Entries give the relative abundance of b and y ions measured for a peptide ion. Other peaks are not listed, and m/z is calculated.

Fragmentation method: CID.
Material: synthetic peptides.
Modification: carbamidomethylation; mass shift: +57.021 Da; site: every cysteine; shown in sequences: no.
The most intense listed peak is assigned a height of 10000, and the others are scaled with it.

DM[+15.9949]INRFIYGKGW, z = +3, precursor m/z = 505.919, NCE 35
195.610; 4 (y3^2) / 205.097; 49 (y1) / 262.119; 101 (y2) / 263.070; 987 (b2) / 305.653; 1155 (y5^2)
323.652; 259 (b5^2) / 362.195; 334 (y6^2) / 376.154; 328 (b3) / 390.214; 155 (y3) / 397.187; 1471 (b6^2)
447.235; 2146 (y4) / 453.729; 4705 (b7^2) / 490.197; 220 (b4) / 513.780; 345 (y8^2) / 535.260; 1005 (b8^2)
563.771; 43 (b9^2) / 570.801; 1569 (y9^2) / 610.298; 10000 (y5) / 627.343; 3853 (y10^2) / 627.819; 3145 (b10^2)
646.298; 304 (b5) / 656.329; 188 (b11^2) / 700.861; 11 (y11^2) / 723.382; 811 (y6) / 793.366; 2024 (b6)
870.451; 139 (y7) / 906.450; 624 (b7) / 1069.514; 2 (b8) / 1126.535; 7 (b9)

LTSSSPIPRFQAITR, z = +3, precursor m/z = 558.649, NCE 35
175.119; 21 (y1) / 195.129; 3 (y3^2) / 215.139; 742 (b2) / 276.167; 16 (y2) / 294.677; 12 (y5^2)
302.171; 41 (b3) / 368.211; 11 (y6^2) / 389.203; 75 (b4) / 389.251; 75 (y3) / 446.262; 24 (y7^2)
460.288; 89 (y4) / 470.267; 33 (b9^2) / 476.235; 559 (b5) / 494.788; 716 (y8^2) / 551.330; 166 (y9^2)
573.288; 33 (b6) / 588.346; 19 (y5) / 599.856; 5244 (y10^2) / 607.830; 60 (b11^2) / 643.349; 945 (b12^2)
643.372; 945 (y11^2) / 686.888; 662 (y12^2) / 699.891; 34 (b13^2) / 730.404; 10000 (y13^2) / 750.414; 39 (b14^2)
780.928; 1108 (y14^2) / 939.526; 9 (b9) / 1086.594; 7 (b10)

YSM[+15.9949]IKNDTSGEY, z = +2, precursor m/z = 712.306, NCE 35
251.103; 168 (b2) / 311.124; 206 (y2) / 368.145; 351 (y3) / 377.184; 2 (b6^2) / 398.138; 1282 (b3)
434.697; 23 (b7^2) / 455.177; 569 (y4) / 457.199; 48 (y8^2) / 485.221; 58 (b8^2) / 511.222; 1779 (b4)
513.741; 84 (y9^2) / 528.737; 135 (b9^2) / 556.225; 789 (y5) / 557.248; 450 (b10^2) / 587.258; 925 (y10^2)
621.769; 10000 (b11^2) / 630.774; 550 (y11^2) / 639.317; 525 (b5) / 671.252; 594 (y6) / 753.360; 385 (b6)
785.295; 728 (y7) / 868.387; 1035 (b7) / 913.390; 2285 (y8) / 969.435; 1757 (b8) / 1026.474; 1185 (y9)
1056.467; 1443 (b9) / 1113.488; 1048 (b10) / 1173.509; 445 (y10) / 1242.531; 894 (b11) / 1260.541; 142 (y11)

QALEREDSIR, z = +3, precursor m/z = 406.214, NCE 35
175.119; 439 (y1) / 188.121; 64 (y3^2) / 200.103; 304 (b2) / 245.635; 222 (y4^2) / 288.203; 357 (y2)
299.669; 84 (b5^2) / 310.156; 68 (y5^2) / 313.187; 181 (b3) / 364.190; 305 (b6^2) / 375.235; 2413 (y3)
388.206; 10000 (y6^2) / 421.704; 21 (b7^2) / 442.230; 50 (b4) / 452.728; 4934 (y7^2) / 465.220; 8 (b8^2)
490.262; 1499 (y4) / 509.270; 5601 (y8^2) / 521.762; 140 (b9^2) / 544.788; 660 (y9^2) / 598.331; 2 (b5)
619.305; 437 (y5) / 727.373; 4 (b6) / 929.432; 6 (b8)

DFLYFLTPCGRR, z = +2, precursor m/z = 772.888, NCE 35
263.103; 403 (b2) / 331.220; 99 (y2) / 373.690; 68 (y6^2) / 376.187; 485 (b3) / 388.242; 43 (y3)
430.232; 92 (y7^2) / 503.766; 252 (y8^2) / 539.250; 300 (b4) / 548.272; 19 (y4) / 585.298; 694 (y9^2)
641.840; 402 (y10^2) / 645.325; 402 (y5) / 686.318; 588 (b5) / 715.374; 10000 (y11^2) / 746.373; 339 (y6)
799.403; 237 (b6) / 859.457; 169 (y7) / 900.450; 136 (b7) / 997.503; 3 (b8) / 1006.525; 188 (y8)
1169.588; 85 (y9) / 1214.555; 6 (b10) / 1282.672; 8 (y10) / 1370.656; 328 (b11)